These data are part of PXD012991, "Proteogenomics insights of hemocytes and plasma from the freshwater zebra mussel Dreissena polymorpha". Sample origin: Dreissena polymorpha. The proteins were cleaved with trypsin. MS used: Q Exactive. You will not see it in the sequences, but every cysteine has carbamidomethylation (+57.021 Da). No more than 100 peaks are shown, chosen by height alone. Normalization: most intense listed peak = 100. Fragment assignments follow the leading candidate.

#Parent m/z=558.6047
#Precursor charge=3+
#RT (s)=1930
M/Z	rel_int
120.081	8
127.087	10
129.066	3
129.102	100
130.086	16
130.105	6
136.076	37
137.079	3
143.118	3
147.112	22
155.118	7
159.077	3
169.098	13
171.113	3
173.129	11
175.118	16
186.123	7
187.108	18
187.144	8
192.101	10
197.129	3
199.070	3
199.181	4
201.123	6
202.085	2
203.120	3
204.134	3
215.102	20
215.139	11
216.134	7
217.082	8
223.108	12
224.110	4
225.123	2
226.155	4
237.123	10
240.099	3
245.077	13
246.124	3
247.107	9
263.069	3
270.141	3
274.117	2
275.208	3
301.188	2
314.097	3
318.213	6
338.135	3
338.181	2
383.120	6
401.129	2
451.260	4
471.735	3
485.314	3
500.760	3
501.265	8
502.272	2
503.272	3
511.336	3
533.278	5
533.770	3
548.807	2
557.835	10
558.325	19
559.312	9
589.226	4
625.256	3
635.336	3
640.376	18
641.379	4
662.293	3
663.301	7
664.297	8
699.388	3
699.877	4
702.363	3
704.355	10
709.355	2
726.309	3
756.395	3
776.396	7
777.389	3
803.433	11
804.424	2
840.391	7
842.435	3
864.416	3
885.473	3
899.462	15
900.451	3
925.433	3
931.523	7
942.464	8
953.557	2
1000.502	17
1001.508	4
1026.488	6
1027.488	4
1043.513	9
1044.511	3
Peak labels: 147.112 y1 +K, 318.213 y2 +K(+43.01), 756.395 y6, 942.464 y8 +GE, 471.735 y8++, 1043.513 y9 +T, 215.102 b2 +VD, 129.102 y1-H2O, 130.086 y1-NH3, 301.188 y2-NH3, 925.433 y8-NH3, 1026.488 y9-NH3, 187.108 a2, 130.105 y1-H2O isotope, 1027.488 y9-NH3 isotope, 1044.511 y9 isotope
Rank 1: VDESSLTGESDHVK(+43.01)K
Assignment confidence: 0.30
Measured neutral mass: 1672.792 Da